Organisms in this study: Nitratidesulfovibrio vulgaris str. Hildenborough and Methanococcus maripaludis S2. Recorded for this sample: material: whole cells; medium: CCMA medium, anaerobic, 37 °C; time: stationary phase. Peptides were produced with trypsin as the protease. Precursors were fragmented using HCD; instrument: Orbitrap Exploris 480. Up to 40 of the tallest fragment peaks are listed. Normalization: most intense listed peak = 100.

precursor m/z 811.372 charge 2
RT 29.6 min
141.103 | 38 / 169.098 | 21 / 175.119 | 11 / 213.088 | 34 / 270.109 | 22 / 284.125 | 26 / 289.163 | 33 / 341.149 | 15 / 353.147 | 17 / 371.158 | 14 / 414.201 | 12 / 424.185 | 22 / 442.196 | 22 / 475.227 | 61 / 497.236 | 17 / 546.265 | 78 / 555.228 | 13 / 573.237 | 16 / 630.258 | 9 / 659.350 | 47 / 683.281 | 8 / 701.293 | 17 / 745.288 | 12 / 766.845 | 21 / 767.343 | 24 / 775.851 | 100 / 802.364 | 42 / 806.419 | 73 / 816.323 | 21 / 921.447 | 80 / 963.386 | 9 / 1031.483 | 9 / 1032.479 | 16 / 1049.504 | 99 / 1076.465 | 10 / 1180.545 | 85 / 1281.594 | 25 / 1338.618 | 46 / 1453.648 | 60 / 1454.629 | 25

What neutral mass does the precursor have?
The neutral mass is 1620.729 Da, from (m/z − 1.00728) × 2.

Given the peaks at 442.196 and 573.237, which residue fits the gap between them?
The interval measures 131.041 and matches methionine (M), residue mass 131.040.

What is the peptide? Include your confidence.
APDGTMQDFLAGENR
Certainty: confident

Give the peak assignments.
141.10 (a_2) | 169.10 (b_2) | 175.12 (y_1) | 213.09 (internal-PD) | 270.11 (internal-PDG) | 284.13 (b_3) | 289.16 (y_2) | 341.15 (b_4) | 371.16 (internal-PDGT) | 414.20 (a_5) | 424.19 (b_5-H2O) | 442.20 (b_5) | 475.23 (y_4) | 546.27 (y_5) | 555.23 (b_6-H2O) | 573.24 (b_6) | 630.26 (internal-PDGTMQ) | 659.35 (y_6) | 683.28 (b_7-H2O) | 701.29 (b_7) | 766.85 (y_14-H2O++) | 767.34 (y_14-NH3++) | 775.85 (y_14++) | 802.36 (precursor-H2O++) | 806.42 (y_7) | 816.32 (b_8) | 921.45 (y_8) | 963.39 (b_9) | 1032.48 (y_9-NH3) | 1049.50 (y_9) | 1180.55 (y_10) | 1281.59 (y_11) | 1338.62 (y_12) | 1453.65 (y_13)

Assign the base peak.
The ion y_14++ accounts for m/z 775.851: the last 14 residues (PDGTMQDFLAGENR), charge 2+.

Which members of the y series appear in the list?
y1, y2, y4, y5, y6, y7, y8, y9, y10, y11, y12, y13 and y14.